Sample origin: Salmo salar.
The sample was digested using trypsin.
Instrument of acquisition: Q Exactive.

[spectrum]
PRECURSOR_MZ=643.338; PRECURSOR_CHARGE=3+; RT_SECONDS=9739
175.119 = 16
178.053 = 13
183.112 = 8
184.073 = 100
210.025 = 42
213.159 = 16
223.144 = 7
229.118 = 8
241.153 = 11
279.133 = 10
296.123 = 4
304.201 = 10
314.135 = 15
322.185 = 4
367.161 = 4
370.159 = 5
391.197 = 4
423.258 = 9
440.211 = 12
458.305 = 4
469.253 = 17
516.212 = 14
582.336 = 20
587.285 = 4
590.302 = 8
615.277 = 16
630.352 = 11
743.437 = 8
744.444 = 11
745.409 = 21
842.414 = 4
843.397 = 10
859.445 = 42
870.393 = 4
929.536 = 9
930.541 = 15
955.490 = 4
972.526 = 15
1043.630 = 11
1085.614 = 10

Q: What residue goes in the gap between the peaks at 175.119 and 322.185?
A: The residue matching the gap of 147.066 is phenylalanine (F), residue mass 147.068.

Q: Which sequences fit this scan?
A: LDPDTAMVLINYIFFR
Estimated confidence: 99%

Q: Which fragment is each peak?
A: 175.119 y1; 229.118 b2; 296.123 int. PDT-H2O; 314.135 int. PDT; 322.185 y2; 391.197 int. INY; 469.253 y3; 516.212 int. PDTAM; 582.336 y4; 615.277 int. PDTAMV; 745.409 y5; 842.414 y6-NH3; 843.397 b8; 859.445 y6; 955.490 y7-NH3; 972.526 y7; 1085.614 y8